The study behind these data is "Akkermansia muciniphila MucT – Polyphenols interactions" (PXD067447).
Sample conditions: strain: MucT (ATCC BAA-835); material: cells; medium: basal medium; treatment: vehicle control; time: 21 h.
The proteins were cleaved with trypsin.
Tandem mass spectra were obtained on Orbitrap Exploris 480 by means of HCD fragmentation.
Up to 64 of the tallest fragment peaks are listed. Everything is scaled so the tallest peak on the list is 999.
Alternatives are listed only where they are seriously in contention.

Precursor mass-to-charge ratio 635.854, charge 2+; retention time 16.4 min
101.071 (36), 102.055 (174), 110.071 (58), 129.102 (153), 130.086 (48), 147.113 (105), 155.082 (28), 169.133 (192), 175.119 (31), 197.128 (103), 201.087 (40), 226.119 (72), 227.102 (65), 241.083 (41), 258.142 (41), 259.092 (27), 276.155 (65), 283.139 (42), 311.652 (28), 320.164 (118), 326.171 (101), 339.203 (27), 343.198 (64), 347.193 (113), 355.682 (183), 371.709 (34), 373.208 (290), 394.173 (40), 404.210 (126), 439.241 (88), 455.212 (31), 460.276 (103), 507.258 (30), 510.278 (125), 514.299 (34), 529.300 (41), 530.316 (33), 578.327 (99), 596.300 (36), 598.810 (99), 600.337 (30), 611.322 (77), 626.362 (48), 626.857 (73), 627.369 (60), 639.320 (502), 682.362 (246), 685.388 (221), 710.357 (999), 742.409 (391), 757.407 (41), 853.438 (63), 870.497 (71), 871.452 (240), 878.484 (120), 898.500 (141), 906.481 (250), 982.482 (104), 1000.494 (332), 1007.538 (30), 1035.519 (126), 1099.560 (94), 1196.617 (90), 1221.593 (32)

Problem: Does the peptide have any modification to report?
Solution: No, none to report.

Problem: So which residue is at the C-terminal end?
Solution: K = lysine.

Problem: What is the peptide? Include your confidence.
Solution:
1. AGGSKLLDGVPEK [firm]

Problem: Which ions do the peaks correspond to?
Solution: 101.071 = a2+; 102.055 = E immonium; 129.102 = y1-H2O+; 130.086 = y1-NH3+; 147.113 = y1+; 258.142 = y2-H2O+; 276.155 = y2+; 371.709 = b8++; 373.208 = y3+; 514.299 = b6+; 529.300 = y5+; 600.337 = y12++; 742.409 = b8+; 757.407 = y7+; 870.497 = y8+; 898.500 = b10+
Likely co-fragmented peptide: RGPQAEAPVEEGPQLAEK (3+), giving 347.193 = y3+; 439.241 = b4+; 460.276 = y4+; 510.278 = b5+; 639.320 = b6+; 685.388 = y6+; 710.357 = b7+; 871.452 = y8+; 906.481 = b9+; 1000.494 = y9+; 1035.519 = b10+; 1099.560 = y10+; 1196.617 = y11+; 1221.593 = b12+